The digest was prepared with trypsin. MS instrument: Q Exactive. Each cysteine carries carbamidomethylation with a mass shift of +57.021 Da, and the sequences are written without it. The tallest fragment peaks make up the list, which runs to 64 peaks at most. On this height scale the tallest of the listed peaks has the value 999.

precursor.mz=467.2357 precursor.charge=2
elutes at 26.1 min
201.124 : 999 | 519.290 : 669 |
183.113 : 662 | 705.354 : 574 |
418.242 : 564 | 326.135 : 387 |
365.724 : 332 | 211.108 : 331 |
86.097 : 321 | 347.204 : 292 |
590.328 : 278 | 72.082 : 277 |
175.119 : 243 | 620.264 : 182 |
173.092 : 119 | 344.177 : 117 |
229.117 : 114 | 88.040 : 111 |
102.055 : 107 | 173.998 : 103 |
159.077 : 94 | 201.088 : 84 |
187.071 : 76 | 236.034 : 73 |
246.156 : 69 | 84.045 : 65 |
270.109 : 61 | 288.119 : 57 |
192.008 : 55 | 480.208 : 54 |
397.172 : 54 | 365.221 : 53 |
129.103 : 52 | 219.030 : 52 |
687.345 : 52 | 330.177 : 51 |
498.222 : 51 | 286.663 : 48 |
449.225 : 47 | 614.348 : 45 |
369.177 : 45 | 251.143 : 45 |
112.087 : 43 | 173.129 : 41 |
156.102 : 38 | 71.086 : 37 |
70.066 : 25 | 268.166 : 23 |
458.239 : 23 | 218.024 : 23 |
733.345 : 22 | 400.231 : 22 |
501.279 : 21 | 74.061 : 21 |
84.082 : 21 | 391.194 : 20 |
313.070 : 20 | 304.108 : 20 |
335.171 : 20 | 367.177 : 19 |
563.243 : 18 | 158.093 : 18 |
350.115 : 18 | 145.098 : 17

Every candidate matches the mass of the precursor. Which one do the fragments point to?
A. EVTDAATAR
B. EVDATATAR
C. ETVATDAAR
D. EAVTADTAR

Answer: B
Ion types: b and y; matched: 6 for A, 8 for B, 2 for C and 4 for D.

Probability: 99%
Matched peaks: 175.119 is y1 | 246.156 is y2 | 347.204 is y3 | 418.242 is y4 | 519.290 is y5 | 590.328 is y6 | 705.354 is y7 | 229.117 is b2 | 158.093 is y1-17 | 330.177 is y3-17 | 400.231 is y4-18 | 501.279 is y5-18 | 251.143 is y5-18(2+) | 286.663 is y6-18(2+) | 687.345 is y7-18 | 344.177 is y7-18(2+) | 211.108 is b2-18 | 326.135 is b3-18 | 397.172 is b4-18 | 498.222 is b5-18 | 102.055 is a1 | 201.124 is a2 | 145.098 is AT-28 internal | 159.077 is DA-28 internal | 173.092 is AT internal | 187.071 is DA internal | 270.109 is DAT-18 internal | 288.119 is DAT internal | 72.082 is imm(V) | 74.061 is imm(T) | 84.045 is imm(E-18) | 88.040 is imm(D) | 112.087 is imm(R-17)